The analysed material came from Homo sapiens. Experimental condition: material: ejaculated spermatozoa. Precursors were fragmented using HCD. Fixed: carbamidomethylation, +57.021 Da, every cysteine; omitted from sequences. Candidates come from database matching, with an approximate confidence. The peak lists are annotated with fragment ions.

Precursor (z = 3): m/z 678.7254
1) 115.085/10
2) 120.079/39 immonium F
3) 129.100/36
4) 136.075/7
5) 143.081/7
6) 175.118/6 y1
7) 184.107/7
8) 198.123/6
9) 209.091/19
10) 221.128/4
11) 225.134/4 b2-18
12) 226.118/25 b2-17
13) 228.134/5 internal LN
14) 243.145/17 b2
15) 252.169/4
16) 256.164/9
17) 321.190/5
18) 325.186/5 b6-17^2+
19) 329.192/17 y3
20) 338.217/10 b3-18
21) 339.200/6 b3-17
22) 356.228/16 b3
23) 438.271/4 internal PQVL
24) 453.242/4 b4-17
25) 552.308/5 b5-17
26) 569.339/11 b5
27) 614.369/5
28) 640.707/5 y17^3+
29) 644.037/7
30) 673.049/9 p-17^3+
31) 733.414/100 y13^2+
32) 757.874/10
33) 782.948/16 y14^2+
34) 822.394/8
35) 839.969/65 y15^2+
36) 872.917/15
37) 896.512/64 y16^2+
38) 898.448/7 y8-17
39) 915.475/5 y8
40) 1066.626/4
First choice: NKLNVPQVLLPFGREPGR [90%]
PTMs: none; Elemental formula: C92H152N28O24; Theoretical neutral mass: 2033.1534 Da; Precursor error: +0.5 ppm; Observed mass: 2033.154 Da; Stretches of unproven order: P6-L10, P11-E15, P16-G17